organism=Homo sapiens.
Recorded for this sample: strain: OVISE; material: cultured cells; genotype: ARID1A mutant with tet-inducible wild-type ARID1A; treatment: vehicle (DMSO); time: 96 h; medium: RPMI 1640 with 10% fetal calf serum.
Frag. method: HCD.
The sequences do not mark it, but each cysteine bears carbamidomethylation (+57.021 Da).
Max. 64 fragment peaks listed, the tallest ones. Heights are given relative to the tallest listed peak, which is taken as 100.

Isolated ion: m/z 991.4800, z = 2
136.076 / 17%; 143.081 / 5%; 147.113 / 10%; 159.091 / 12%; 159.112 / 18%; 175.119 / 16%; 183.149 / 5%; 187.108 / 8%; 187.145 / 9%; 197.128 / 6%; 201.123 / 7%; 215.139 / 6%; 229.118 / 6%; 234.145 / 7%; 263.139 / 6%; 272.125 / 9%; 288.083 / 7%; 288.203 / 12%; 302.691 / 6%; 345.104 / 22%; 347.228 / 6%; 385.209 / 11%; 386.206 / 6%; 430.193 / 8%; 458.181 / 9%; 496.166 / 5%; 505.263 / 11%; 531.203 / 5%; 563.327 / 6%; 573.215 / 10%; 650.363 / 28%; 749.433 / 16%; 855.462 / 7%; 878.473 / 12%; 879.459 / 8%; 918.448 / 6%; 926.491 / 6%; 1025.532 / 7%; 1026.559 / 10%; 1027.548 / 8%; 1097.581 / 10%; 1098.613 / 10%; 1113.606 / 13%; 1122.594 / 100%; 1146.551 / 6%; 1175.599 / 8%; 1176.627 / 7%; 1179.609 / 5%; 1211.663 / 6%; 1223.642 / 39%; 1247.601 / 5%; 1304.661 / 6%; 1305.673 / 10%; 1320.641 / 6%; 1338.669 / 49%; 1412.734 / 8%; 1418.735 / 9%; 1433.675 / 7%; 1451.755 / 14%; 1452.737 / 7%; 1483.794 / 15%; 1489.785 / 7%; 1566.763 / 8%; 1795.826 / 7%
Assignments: 159.112 a2; 175.119 y1; 187.108 b2; 201.123 DI-CO internal; 229.118 DI internal; 272.125 VGN[Deamidated] internal; 288.083 N[Deamidated]GD internal; 288.203 y2; 345.104 GN[Deamidated]GD internal; 531.203 b6; 563.327 y4; 650.363 y5; 749.433 y6; 878.473 y7; 1025.532 y8; 1122.594 y9; 1223.642 y10; 1338.669 y11; 1451.755 y12
Proposed peptide: SVGN[Deamidated]GDIDTPFEVSQFLR, probability 0.99
Modified residues: deamidation on N4
Elemental formula: C87H132N22O31
Calculated monoisotopic mass: 1980.9429 Da
Precursor mass error: +1.3 ppm
Backbone bonds with an ion: 12 of 17
Observed mass: 1980.945 Da
Order not fixed by the main ion series: S1-V2, G3-D6, Q15-F16